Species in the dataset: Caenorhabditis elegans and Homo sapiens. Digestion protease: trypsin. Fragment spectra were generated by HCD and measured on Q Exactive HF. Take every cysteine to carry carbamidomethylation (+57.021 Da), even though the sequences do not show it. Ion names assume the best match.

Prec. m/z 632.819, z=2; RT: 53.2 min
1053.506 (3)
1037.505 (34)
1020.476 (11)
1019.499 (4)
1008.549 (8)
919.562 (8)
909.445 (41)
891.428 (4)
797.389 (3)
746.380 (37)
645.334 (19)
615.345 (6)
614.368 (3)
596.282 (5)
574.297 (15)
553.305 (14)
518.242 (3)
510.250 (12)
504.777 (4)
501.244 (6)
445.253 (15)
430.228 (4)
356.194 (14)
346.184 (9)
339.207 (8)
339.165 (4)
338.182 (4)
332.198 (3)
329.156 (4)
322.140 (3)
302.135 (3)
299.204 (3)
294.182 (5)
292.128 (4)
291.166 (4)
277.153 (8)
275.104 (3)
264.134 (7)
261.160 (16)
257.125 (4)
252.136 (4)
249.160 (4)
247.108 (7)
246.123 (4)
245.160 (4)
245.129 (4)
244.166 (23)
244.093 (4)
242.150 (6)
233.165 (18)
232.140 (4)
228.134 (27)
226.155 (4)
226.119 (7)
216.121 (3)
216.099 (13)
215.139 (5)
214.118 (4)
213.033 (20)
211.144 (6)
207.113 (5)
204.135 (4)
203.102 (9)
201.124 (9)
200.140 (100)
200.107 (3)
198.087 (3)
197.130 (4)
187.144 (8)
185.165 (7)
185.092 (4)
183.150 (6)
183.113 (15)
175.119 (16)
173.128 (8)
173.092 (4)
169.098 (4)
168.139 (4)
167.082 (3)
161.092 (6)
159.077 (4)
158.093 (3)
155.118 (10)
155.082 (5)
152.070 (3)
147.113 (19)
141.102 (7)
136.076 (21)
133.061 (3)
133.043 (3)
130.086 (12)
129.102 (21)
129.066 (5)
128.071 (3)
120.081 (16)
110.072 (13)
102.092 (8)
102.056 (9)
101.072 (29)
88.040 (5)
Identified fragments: {"immonium Q": 101.072, "immonium E": 102.056, "immonium Y": 136.076, "internal TA-H2O": 155.082, "y1-NH3+": 158.093, "internal TA": 173.092, "y1+": 175.119, "a2+": 200.140, "internal VN": 214.118, "b2+": 228.134, "y2+": 232.140, "internal IQ": 242.150, "internal QY-CO": 264.134, "internal QY": 292.128, "internal TAE": 302.135, "y3-NH3+": 329.156, "b3-H2O+": 338.182, "b3-NH3+": 339.165, "y3+": 346.184, "b3+": 356.194, "y4+": 445.253, "b4-H2O+": 501.244, "y9-H2O++": 510.250, "y5+": 574.297, "y6+": 645.334, "y7+": 746.380, "y8-H2O+": 891.428, "y8+": 909.445, "y9-H2O+": 1019.499, "y9-NH3+": 1020.476, "y9+": 1037.505}
Peptide call: NIQYTAEVNGR [0.99]
Modified residues: none | Calculated mass: 1263.6208 Da | Intensity explained: 50% | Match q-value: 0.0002 | From protein: Translocon-associated protein subunit delta (trap-4, Q9U238) | Protein's organism: Caenorhabditis elegans